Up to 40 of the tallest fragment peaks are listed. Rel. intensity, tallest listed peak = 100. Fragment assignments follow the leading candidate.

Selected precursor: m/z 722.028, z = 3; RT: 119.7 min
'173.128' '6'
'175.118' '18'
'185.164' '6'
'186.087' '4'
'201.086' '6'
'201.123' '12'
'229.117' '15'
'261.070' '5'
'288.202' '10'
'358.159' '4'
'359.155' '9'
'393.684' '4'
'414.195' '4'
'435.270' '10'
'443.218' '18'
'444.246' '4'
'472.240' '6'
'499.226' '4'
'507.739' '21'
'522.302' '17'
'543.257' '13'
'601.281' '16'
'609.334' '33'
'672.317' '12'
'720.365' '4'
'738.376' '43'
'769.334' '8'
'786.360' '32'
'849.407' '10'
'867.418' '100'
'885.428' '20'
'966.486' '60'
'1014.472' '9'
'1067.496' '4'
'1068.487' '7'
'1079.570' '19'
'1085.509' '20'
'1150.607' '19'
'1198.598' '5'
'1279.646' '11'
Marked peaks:
175.118: y_1 +R
288.202: y_2 +L
435.270: y_3 +F
522.302: y_4 +S
609.334: y_5 +S
738.376: y_6 +E
867.418: y_7 +E
966.486: y_8 +V
1079.570: y_9 +L
1150.607: y_10 +A
1279.646: y_11 +E
359.155: b_3 +[Formyl]-KSD
472.240: b_4 +L
601.281: b_5 +E
672.317: b_6 +A
786.360: b_7 +N
393.684: b_7^2+
885.428: b_8 +V
443.218: b_8^2+
1014.472: b_9 +E
507.739: b_9^2+
1085.509: b_10 +A
543.257: b_10^2+
1198.598: b_11 +L
720.365: y_6-H2O
849.407: y_7-H2O
769.334: b_7-NH3
499.226: b_9-NH3^2+
1067.496: b_10-H2O
1068.487: b_10-NH3
444.246: a_4
186.087: internal AN
201.086: internal EA
201.123: internal DL-CO
229.117: internal DL
358.159: internal DLE
414.195: internal EANV
Assignment: [Formyl]-KSDLEANVEALVEESSFLR
How sure: 80%
Also possible: KS[Formyl]DLEANVEALVEESSFLR (10%)
Observed mass: 2163.062 Da

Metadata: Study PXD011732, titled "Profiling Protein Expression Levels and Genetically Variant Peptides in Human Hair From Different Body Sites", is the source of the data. Organism of origin: Homo sapiens. Digestion enzyme: trypsin. Run on Q Exactive, fragmented with HCD.